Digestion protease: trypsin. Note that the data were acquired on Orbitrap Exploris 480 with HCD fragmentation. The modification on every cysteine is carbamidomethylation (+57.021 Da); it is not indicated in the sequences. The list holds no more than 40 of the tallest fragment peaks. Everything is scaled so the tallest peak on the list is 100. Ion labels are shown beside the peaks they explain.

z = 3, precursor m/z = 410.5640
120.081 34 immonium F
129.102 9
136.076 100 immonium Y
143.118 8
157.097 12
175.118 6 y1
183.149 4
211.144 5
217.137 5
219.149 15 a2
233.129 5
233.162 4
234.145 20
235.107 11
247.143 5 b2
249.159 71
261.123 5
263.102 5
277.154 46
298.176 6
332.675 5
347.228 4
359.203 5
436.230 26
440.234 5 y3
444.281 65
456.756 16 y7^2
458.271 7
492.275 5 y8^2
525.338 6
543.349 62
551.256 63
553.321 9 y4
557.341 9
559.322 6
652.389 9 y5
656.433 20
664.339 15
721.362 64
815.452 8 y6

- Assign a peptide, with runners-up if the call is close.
  FVAPYVLQHR
Conf.: confident, 99%
Competing matches: -
Probably mixed in: YLVPLSK, 2+, precursor 410.25. Ions: y2 = 234.145 | b2 = 277.154 | y3 = 347.228 | y4 = 444.281 | y5 = 543.349 | y6 = 656.433